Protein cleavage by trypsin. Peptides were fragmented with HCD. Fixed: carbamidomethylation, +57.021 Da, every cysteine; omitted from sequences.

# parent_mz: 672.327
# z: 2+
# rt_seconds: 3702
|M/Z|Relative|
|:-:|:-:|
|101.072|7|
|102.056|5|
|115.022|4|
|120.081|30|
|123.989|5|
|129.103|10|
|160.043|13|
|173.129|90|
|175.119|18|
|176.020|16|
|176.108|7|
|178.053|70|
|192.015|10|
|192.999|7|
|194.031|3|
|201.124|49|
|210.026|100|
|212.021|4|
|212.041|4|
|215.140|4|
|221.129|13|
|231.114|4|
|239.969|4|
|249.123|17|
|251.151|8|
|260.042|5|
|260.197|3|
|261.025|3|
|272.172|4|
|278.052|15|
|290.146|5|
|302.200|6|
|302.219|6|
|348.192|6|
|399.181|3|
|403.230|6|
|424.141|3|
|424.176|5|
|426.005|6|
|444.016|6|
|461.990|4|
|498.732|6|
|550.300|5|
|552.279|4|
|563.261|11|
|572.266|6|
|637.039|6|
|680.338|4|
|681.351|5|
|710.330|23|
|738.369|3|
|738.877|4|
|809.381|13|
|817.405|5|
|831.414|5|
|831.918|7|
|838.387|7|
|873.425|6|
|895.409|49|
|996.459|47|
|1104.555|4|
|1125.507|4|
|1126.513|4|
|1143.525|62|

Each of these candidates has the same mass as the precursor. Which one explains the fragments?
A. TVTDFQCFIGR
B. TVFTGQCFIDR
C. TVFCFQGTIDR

TVFTGQCFIDR, choice B. For the b and y ions, the match counts are 4 for A, 13 for B and 9 for C.

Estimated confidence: 0.99
Matched peaks: immonium Q 101.07 | immonium F 120.08 | a2 173.13 | y1 175.12 | b2 201.12 | FT-CO internal 221.13 | FT-H2O internal 231.11 | FT internal 249.12 | y2 290.15 | b3 348.19 | y3 403.23 | y8 2+ 498.73 | y4 550.30 | y9-H2O 2+ 563.26 | y9 2+ 572.27 | y5 710.33 | y6 838.39 | y7 895.41 | y8 996.46 | y9-H2O 1125.51 | y9-H2O 13C 1126.51 | y9 1143.53